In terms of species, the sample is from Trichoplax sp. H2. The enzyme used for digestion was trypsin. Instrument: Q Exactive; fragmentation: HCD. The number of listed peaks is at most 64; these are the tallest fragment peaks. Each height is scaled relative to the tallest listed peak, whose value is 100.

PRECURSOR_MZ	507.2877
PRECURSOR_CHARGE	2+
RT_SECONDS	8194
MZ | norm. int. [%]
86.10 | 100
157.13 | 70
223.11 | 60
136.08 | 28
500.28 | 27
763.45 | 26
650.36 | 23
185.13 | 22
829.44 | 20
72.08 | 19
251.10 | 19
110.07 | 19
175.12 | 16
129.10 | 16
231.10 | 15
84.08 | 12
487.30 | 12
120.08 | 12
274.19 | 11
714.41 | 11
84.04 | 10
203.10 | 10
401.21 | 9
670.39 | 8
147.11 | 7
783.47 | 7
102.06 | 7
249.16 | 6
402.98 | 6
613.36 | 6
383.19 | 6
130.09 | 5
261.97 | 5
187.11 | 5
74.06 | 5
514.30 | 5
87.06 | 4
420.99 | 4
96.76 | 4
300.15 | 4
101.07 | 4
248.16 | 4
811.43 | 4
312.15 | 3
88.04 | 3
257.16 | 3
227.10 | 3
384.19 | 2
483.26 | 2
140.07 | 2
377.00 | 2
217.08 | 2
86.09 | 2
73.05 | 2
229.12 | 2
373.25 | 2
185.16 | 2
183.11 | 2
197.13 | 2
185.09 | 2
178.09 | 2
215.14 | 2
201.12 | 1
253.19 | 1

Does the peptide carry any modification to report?
No reportable modification.

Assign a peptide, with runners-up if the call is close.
{"AIDTLPEVR": "90%"}

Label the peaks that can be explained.
immonium L/I	86.10
a2	157.13
y4	500.28
b2	185.13
y7	829.44
immonium V	72.08
y1	175.12
y2	274.19
y6	714.41
immonium E-18	84.04
b4	401.21
immonium E	102.06
y5	613.36
b4-18	383.19
immonium T	74.06
b3	300.15
y7-18	811.43
immonium D	88.04
y2-17	257.16
int(PE)	227.10
y4-17	483.26
int(DT)	217.08
int(ID)	229.12
int(TL-18)	197.13
int(TL)	215.14
int(ID-28)	201.12

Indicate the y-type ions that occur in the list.
y1, y2, y4, y5, y6 and y7.

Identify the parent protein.
Serine/threonine-protein kinase TOR (TRIADDRAFT_57462, B3RZI2, Trichoplax adhaerens), residues 1172 to 1180.

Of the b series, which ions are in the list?
b2, b3 and b4.